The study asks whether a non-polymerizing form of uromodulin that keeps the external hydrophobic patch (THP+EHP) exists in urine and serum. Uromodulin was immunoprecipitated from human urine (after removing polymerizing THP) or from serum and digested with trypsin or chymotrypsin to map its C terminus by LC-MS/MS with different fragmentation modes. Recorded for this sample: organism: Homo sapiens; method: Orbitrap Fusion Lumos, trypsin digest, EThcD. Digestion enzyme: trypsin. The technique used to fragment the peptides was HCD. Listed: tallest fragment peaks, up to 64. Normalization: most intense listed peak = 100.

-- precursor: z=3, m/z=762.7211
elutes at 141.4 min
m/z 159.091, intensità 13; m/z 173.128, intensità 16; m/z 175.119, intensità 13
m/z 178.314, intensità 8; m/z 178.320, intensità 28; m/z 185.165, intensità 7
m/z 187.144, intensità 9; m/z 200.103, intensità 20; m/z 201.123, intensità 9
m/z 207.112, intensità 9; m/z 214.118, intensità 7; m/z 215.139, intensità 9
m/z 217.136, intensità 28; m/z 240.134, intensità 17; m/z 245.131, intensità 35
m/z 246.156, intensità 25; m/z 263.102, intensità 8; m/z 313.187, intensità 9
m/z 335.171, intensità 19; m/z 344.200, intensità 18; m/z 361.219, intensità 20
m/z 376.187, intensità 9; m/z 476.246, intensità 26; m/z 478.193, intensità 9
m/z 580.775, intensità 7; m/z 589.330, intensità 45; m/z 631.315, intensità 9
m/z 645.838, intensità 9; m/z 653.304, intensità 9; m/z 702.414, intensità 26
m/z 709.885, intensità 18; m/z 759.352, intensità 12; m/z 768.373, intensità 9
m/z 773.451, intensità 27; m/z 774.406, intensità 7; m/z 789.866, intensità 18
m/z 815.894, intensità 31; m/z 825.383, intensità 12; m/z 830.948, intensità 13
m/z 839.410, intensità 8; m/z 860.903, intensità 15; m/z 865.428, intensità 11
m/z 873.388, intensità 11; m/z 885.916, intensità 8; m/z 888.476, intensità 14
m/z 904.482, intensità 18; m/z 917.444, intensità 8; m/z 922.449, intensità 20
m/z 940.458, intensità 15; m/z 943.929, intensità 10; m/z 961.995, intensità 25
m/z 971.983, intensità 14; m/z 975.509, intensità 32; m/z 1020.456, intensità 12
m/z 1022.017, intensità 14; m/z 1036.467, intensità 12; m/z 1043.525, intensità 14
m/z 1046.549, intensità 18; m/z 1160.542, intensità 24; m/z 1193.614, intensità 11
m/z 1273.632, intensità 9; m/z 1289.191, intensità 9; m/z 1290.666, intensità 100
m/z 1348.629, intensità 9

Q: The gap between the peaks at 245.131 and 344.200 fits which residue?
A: The distance between the peaks is 99.069, which fits the residue mass of valine (V), 99.068.

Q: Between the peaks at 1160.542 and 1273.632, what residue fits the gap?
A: Gap of 113.090 observed, consistent with residue mass 113.084 for leucine or isoleucine (L/I).

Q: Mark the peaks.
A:
- 175.119: y1
- 217.136: a2
- 245.131: b2
- 246.156: y2
- 313.187: int(VVN)
- 344.200: b3
- 580.775: y11^2+
- 631.315: y6
- 759.352: y14^2+
- 768.373: y7
- 815.894: y15^2+
- 839.410: y8
- 865.428: y16^2+
- 922.449: y17^2+
- 940.458: y9
- 971.983: y18^2+
- 1160.542: y11
- 1273.632: y12

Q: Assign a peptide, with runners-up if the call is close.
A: MLVVNVLDELGYTAHQAADAR
Assignment confidence: secure
Another precursor seems to contribute: AGAYDFLEKPFASDALLDSVR [z=3] - b3 200.103, y3 361.219, y4 476.246, b5 478.193, y5 589.330, y6 702.414, y7 773.451, y8 888.476, y9 975.509, y10 1046.549, y11 1193.614, y12 1290.666